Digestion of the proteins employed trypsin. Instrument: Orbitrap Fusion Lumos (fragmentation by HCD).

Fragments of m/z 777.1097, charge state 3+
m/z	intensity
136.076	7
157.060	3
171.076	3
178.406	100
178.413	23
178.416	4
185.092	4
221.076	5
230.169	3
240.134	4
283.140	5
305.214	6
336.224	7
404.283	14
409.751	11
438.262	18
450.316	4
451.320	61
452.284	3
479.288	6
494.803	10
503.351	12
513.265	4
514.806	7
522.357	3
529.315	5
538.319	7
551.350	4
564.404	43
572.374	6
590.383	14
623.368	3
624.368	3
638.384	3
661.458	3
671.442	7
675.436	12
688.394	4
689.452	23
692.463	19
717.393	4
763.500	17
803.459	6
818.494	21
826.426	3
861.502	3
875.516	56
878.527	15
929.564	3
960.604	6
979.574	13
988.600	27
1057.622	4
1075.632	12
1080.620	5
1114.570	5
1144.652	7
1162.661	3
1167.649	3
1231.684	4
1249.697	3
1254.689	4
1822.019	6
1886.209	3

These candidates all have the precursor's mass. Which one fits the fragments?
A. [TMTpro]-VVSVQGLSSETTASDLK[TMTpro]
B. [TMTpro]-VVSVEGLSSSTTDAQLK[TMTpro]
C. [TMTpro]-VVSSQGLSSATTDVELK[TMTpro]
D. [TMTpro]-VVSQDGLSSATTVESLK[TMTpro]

It's B: [TMTpro]-VVSVEGLSSSTTDAQLK[TMTpro]. The number of matched b and y ions is 6 for A, 19 for B, 5 for C and 5 for D.

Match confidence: 0.99
Annotation: intact tag at 305.214, b1 at 404.283, y1 at 451.320, b2 at 503.351, y2 at 564.404, b3-H2O at 572.374, b3 at 590.383, a4 at 661.458, b4-H2O at 671.442, y3-NH3 at 675.436, b4 at 689.452, y3 at 692.463, y4 at 763.500, b5 at 818.494, y5-NH3 at 861.502, b6 at 875.516, y5 at 878.527, a7 at 960.604, y6 at 979.574, b7 at 988.600, b8-H2O at 1057.622, b8 at 1075.632, y7 at 1080.620, b9-H2O at 1144.652, b9 at 1162.661, y8 at 1167.649, b10-H2O at 1231.684, b10 at 1249.697, y9 at 1254.689